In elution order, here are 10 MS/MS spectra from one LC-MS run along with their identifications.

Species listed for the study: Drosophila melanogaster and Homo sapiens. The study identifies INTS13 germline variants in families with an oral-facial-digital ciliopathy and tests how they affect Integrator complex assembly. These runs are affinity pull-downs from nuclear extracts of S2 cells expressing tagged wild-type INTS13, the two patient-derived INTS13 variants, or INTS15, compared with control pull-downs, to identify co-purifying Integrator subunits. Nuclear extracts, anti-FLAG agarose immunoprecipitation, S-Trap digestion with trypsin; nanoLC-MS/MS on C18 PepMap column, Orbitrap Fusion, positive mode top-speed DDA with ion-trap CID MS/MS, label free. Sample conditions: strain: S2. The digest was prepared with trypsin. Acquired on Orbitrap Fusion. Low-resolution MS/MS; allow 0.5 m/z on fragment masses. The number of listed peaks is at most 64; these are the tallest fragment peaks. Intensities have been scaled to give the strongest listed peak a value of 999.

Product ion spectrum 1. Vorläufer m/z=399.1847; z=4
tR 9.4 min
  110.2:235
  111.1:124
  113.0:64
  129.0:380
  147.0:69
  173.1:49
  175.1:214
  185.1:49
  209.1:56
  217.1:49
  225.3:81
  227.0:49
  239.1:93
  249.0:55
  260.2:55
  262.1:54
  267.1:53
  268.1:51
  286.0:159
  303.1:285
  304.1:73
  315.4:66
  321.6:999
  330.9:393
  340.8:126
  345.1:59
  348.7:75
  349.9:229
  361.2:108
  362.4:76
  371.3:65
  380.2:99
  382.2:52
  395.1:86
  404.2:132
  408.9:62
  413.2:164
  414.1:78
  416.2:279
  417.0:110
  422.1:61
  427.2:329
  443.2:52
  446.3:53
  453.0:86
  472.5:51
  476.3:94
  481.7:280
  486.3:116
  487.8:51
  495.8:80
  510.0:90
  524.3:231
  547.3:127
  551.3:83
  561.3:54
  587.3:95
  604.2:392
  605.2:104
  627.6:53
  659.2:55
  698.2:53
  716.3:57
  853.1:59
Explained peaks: 175.1 (y1+), 303.1 (y2+), 416.2 (y3+), 547.3 (y4+), 604.2 (y5+), 371.3 (y6++), 267.1 (b2+), 427.2 (b7++), 495.8 (b8++), 330.9 (b8+++), 349.9 (b9+++), 286.0 (y2-NH3+), 587.3 (y5-NH3+), 249.0 (b2-H2O+), 239.1 (a2+), 524.3 (b9++ or a4+), 417.0 (y3+ isotope), 605.2 (y5+ isotope)
Interpretation: HEEREDGHGMIQR [very strong]
Observed mass: 1592.710 Da | Residues the ladder does not order: H1-E2, E3-G7

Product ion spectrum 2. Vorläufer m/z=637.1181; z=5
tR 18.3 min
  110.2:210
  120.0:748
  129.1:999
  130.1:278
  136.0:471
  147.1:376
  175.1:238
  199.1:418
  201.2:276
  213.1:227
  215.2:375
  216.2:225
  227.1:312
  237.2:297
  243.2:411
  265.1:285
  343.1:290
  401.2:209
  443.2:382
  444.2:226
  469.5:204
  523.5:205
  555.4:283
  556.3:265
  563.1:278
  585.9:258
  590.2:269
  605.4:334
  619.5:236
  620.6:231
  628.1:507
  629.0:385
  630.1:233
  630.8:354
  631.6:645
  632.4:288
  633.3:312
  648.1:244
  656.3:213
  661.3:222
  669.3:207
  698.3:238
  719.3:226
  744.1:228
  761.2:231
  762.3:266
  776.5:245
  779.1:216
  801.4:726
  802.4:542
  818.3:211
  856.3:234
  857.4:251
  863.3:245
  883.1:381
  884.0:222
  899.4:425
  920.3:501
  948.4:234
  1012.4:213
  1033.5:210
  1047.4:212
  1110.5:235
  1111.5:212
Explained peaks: 147.1 (y1+), 632.4 (y5+), 761.2 (y6+), 818.3 (y7+), 1110.5 (y9+), 605.4 (y10++), 669.3 (y11++), 776.5 (y13++), 443.2 (b4+), 590.2 (b5+), 129.1 (y1-H2O+), 1033.5 (b10-H2O+), 857.4 (b16-H2O++), 110.2 (immonium H), 120.0 (immonium F), 136.0 (immonium Y)
Interpretation: KSQVFSTASDNQHTVTIQVYEGERPMTK [strong]
Observed mass: 3180.554 Da | Residues the ladder does not order: K1-V4, S6-V15, T16-I17, Y20-E21, R24-T27

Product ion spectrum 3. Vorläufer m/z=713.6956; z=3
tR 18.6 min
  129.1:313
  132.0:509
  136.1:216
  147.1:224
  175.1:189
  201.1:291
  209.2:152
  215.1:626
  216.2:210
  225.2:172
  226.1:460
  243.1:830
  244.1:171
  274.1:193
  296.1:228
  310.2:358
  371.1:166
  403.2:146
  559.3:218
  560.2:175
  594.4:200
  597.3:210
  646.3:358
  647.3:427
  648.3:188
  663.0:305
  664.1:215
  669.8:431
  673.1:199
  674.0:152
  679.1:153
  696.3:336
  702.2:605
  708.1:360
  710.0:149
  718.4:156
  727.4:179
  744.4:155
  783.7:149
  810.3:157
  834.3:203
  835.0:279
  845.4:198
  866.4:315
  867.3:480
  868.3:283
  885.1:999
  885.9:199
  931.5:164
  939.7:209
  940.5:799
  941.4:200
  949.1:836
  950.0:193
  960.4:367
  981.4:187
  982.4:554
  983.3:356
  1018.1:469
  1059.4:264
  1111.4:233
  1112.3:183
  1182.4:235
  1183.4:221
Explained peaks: 147.1 (y1+), 310.2 (y2+), 597.3 (y5+), 744.4 (y6+), 845.4 (y7+), 960.4 (y8+), 1059.4 (y9+), 594.4 (y10++), 663.0 (y11++), 783.7 (y13++), 834.3 (y14++), 885.1 (y15++), 949.1 (y16++), 243.1 (b2+), 371.1 (b3+), 129.1 (y1-H2O+), 225.2 (b2-H2O+), 226.1 (b2-NH3+), 215.1 (a2+), 727.4 (y12++ or y6-NH3+), 708.1 (parent-H2O+++), 136.1 (immonium Y)
Interpretation: NQQTTIEHKVDTFTSVYK [very strong]
Observed mass: 2138.065 Da | Residues the ladder does not order: N1-Q2, I6-E7, T14-V16

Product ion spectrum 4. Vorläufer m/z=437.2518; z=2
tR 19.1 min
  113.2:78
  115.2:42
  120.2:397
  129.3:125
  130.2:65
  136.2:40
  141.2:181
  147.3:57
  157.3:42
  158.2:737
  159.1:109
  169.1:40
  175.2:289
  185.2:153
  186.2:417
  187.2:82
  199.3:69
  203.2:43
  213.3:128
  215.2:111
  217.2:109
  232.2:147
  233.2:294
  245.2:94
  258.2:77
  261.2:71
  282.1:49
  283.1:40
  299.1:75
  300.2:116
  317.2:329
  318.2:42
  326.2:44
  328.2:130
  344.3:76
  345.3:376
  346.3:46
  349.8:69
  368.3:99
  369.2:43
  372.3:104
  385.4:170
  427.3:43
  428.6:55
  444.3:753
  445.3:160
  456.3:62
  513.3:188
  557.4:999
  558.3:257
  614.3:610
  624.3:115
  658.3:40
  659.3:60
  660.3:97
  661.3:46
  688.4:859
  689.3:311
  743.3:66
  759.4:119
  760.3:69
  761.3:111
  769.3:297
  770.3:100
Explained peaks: 175.2 (y1+), 232.2 (y2+), 345.3 (y3+), 444.3 (y4+), 557.4 (y5+), 688.4 (y6+), 759.4 (y7+), 186.2 (b2+), 317.2 (b3+), 215.2 (y2-NH3+), 328.2 (y3-NH3+), 427.3 (y4-NH3+), 169.1 (b2-NH3+), 299.1 (b3-H2O+), 300.2 (b3-NH3+), 624.3 (b6-H2O+), 158.2 (a2+), 445.3 (y4+ isotope), 558.3 (y5+ isotope), 689.3 (y6+ isotope), 760.3 (y7+ isotope)
Interpretation: NAMLVIGR [very strong]
Observed mass: 872.489 Da | Residues the ladder does not order: none

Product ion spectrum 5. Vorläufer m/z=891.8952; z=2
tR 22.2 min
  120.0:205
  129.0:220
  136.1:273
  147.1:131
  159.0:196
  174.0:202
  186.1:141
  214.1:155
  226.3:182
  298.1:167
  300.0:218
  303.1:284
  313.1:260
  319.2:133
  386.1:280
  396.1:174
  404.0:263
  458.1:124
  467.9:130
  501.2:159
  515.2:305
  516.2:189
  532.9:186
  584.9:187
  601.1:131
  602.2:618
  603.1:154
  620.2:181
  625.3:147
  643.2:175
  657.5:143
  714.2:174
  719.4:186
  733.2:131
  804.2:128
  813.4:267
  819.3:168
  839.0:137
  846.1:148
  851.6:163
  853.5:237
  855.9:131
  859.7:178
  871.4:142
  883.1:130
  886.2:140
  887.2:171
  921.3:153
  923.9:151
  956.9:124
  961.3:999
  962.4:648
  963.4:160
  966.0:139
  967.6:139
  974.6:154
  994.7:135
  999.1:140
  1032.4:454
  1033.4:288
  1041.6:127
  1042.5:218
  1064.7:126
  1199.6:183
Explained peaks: 147.1 (y1+), 319.2 (y3+), 961.3 (y11+), 1032.4 (y12+), 174.0 (b1+), 303.1 (b2+), 404.0 (b3+), 620.2 (b5+), 129.0 (y1-H2O+), 386.1 (b3-H2O+), 602.2 (b5-H2O+), 733.2 (b6-H2O+), 804.2 (b7-H2O+), 515.2 (b4-H2O+ or y6-NH3+), 962.4 (y11+ isotope), 1033.4 (y12+ isotope)
Interpretation: [Acetyl]-METESMAPSSSAAAAATK [very strong]
Observed mass: 1781.776 Da | Residues the ladder does not order: E4-S5, P8-A15, A16-T17

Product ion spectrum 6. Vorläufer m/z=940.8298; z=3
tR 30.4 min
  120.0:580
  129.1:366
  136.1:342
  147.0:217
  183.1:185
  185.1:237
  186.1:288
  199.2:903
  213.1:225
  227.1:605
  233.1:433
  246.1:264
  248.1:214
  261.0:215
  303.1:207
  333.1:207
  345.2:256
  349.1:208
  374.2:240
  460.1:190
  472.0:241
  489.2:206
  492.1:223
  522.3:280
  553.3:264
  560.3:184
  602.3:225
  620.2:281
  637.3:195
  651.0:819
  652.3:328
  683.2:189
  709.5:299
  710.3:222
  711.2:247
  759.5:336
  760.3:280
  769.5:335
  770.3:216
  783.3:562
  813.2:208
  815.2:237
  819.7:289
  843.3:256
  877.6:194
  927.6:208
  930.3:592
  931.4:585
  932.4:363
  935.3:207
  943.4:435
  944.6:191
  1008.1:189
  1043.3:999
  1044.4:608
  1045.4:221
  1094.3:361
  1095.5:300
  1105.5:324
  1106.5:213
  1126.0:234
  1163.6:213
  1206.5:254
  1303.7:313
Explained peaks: 147.0 (y1+), 333.1 (y2+), 489.2 (y4+), 602.3 (y5+), 1043.3 (y9+), 522.3 (y9++), 1206.5 (y10+), 1303.7 (y11+), 186.1 (b2+), 843.3 (b8+), 472.0 (b9++), 1105.5 (b10+), 553.3 (b10++), 759.5 (b14++), 129.1 (y1-H2O+), 120.0 (immonium F), 136.1 (immonium Y), 1044.4 (y9+ isotope), 1106.5 (b10+ isotope)
Interpretation: KGPFNVSIVYGQQVPYPDQTIGVWK [very strong]
Observed mass: 2819.468 Da | Residues the ladder does not order: K1-G2, P3-I8, G11-V14, P17-T20, G22-V23

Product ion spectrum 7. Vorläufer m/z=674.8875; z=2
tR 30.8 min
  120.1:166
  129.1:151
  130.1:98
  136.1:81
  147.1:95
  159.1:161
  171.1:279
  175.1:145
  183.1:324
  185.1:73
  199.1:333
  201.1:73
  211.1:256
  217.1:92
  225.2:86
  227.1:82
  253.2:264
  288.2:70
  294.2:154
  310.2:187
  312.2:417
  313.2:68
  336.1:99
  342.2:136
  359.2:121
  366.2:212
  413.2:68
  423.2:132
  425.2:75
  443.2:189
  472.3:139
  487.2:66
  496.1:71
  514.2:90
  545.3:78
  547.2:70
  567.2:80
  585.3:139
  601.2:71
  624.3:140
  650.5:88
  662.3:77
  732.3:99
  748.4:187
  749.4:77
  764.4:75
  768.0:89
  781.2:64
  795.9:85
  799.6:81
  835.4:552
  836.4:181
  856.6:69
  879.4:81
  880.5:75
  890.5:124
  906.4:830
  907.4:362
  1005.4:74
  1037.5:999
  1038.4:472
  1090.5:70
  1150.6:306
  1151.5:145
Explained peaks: 175.1 (y1+), 288.2 (y2+), 359.2 (y3+), 472.3 (y4+), 585.3 (y5+), 748.4 (y6+), 835.4 (y7+), 906.4 (y8+), 1037.5 (y9+), 1150.6 (y10+), 624.3 (y11++), 199.1 (b2+), 312.2 (b3+), 443.2 (b4+), 514.2 (b5+), 601.2 (b6+), 764.4 (b7+), 342.2 (y3-NH3+), 294.2 (b3-H2O+), 425.2 (b4-H2O+), 496.1 (b5-H2O+), 171.1 (a2+), 136.1 (immonium Y), 749.4 (y6+ isotope), 836.4 (y7+ isotope), 907.4 (y8+ isotope), 1038.4 (y9+ isotope), 1151.5 (y10+ isotope)
Interpretation: TPIMASYLIALR [very strong]
Observed mass: 1347.760 Da | Residues the ladder does not order: none

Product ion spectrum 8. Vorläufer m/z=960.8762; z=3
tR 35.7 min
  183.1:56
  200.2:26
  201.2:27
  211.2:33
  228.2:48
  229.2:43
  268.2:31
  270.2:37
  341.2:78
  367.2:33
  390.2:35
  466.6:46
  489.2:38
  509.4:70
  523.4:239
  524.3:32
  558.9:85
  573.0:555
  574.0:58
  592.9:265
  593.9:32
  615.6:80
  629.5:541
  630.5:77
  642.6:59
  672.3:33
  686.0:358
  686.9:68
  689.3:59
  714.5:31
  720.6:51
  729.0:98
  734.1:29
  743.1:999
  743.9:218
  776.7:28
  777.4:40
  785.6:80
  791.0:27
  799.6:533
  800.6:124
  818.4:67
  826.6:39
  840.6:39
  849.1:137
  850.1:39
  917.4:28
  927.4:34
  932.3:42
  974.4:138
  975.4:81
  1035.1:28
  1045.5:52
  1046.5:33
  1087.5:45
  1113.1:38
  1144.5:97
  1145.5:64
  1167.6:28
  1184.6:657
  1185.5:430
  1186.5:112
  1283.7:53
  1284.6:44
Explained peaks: 390.2 (y3+), 489.2 (y4+), 689.3 (y6+), 818.4 (y7+), 917.4 (y8+), 974.4 (y9+), 1087.5 (y10+), 1184.6 (y11+), 1283.7 (y12+), 270.2 (b3+), 932.3 (b8+), 466.6 (b8++), 1045.5 (b9+), 523.4 (b9++), 1144.5 (b10+), 573.0 (b10++), 629.5 (b11++), 686.0 (b12++), 743.1 (b13++), 799.6 (b14++), 849.1 (b15++), 672.3 (y6-NH3+), 1167.6 (y11-NH3+), 592.9 (y11++ or b16-H2O+++), 975.4 (y9+ isotope), 1046.5 (b9+ isotope), 1145.5 (b10+ isotope), 1185.5 (y11+ isotope), 1284.6 (y12+ isotope)
Interpretation: GLVIDHC[Carbamidomethyl]HLVILNIVPLGVESLVTNR [very strong]
Observed mass: 2879.607 Da | Residues the ladder does not order: G1-V3, I4-H8, S21-L22, T24-R26

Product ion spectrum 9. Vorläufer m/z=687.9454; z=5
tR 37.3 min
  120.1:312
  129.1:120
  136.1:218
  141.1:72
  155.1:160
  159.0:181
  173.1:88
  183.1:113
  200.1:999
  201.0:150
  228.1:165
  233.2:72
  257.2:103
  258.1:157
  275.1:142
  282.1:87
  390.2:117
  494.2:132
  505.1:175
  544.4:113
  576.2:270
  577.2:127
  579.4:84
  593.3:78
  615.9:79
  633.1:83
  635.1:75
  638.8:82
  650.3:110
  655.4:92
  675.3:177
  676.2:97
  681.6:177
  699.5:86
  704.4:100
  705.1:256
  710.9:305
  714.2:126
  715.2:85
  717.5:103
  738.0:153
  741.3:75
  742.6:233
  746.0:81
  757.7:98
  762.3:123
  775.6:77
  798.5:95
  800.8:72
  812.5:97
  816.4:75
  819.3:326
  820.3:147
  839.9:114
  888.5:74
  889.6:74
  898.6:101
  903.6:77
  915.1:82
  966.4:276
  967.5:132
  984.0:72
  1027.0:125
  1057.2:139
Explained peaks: 275.1 (y2+), 390.2 (y3+), 505.1 (y4+), 576.2 (y5+), 675.3 (y6+), 762.3 (y7+), 819.3 (y8+), 966.4 (y9+), 898.6 (y16++), 1027.0 (y18++), 228.1 (b2+), 129.1 (y1-H2O+), 258.1 (y2-NH3+), 200.1 (a2+), 120.1 (immonium F), 159.0 (immonium W), 577.2 (y5+ isotope), 676.2 (y6+ isotope), 820.3 (y8+ isotope), 967.5 (y9+ isotope)
Interpretation: NIFTGHTAVVEDVAWHLLHESLFGSVADDQK [strong]
Observed mass: 3434.691 Da | Residues the ladder does not order: N1-I2, F3-V13, A14-W15, H16-L22, Q30-K31

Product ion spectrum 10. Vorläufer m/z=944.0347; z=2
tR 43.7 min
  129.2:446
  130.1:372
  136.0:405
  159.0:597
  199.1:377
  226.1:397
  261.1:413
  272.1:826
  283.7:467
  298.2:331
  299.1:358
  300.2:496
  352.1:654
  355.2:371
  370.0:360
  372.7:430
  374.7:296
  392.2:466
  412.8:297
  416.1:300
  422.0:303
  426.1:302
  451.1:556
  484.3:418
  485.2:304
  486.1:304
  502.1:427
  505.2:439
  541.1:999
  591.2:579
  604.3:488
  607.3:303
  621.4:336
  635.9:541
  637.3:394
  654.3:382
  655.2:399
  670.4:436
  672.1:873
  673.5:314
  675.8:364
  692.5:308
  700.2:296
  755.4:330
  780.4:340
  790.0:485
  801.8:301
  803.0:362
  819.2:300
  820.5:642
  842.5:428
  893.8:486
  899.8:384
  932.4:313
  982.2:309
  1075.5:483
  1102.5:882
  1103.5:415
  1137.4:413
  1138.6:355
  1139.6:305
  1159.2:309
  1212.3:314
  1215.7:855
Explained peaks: 261.1 (y2+), 392.2 (y3+), 505.2 (y4+), 604.3 (y5+), 819.2 (y7+), 932.4 (y8+), 1102.5 (y10+), 1215.7 (y11+), 159.0 (b2+), 272.1 (b3+), 502.1 (b5+), 355.2 (b4-H2O+), 654.3 (b7-H2O+), 1103.5 (y10+ isotope)
Interpretation: SAITEGLIGILSQVLMNK [very strong]
Observed mass: 1886.055 Da | Residues the ladder does not order: S1-A2, T4-E5, G6-L7, G9-I10, S12-Q13, N17-K18